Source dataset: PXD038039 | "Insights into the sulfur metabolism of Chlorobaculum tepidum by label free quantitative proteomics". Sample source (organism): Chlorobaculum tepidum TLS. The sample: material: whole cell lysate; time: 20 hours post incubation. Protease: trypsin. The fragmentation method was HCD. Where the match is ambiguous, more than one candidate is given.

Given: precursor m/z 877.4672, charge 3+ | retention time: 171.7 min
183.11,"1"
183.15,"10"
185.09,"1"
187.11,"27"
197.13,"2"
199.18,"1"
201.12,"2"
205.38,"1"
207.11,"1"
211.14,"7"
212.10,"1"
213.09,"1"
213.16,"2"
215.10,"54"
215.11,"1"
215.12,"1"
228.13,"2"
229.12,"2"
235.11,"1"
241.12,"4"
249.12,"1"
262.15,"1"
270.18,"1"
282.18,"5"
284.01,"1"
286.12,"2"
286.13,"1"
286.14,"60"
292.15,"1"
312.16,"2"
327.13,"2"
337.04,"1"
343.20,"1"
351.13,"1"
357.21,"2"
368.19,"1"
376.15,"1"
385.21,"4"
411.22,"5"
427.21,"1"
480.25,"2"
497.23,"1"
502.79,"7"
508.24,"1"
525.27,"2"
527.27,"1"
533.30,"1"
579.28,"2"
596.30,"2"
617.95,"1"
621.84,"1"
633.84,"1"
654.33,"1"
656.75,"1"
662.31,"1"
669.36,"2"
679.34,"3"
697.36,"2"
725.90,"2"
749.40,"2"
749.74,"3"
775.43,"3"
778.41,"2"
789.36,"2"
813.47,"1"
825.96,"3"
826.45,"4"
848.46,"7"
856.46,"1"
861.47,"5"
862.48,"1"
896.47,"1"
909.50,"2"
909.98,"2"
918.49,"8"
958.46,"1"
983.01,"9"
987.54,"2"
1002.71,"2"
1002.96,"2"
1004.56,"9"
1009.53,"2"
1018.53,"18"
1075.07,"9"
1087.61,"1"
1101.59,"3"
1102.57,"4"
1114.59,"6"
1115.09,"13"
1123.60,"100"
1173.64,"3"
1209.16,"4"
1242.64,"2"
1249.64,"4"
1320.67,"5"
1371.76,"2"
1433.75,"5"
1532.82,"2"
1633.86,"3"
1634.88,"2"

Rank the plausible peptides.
{"DVAVPLAENATVLAFDRPAFGLTSR": "very high"}

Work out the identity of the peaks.
262.15,y2
533.30,y5
848.46,y8
1004.56,y9
502.79,y9(2+)
633.84,y11(2+)
669.36,y12(2+)
725.90,y13(2+)
775.43,y14(2+)
825.96,y15(2+)
861.47,y16(2+)
918.49,y17(2+)
983.01,y18(2+)
1018.53,y19(2+)
1075.07,y20(2+)
1123.60,y21(2+)
215.10,b2
286.14,b3
385.21,b4
987.54,y9-17
1101.59,y10-18
1102.57,y10-17
1249.64,y11-17
1320.67,y12-17
1433.75,y13-17
1532.82,y14-17
1633.86,y15-17
909.98,y17-17(2+)
1009.53,y19-18(2+)
1114.59,y21-18(2+)
1115.09,y21-17(2+)
187.11,a2
357.21,a4
183.11,int. TV-18
183.15,int. PL-28
197.13,int. VP
201.12,int. TV
211.14,int. PL
213.16,int. VL
270.18,int. VAV
282.18,int. PLA
411.22,int. PLAE
525.27,int. PLAEN
596.30,int. PLAENA

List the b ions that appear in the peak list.
b2, b3 and b4.

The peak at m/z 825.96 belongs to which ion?
The peak at m/z 825.96 is y15(2+): the last 15 residues (TVLAFDRPAFGLTSR), charge 2+.

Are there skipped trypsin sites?
It has none.

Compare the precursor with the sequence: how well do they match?
With a calculated m/z of 877.4694, the error comes to -2.5 ppm.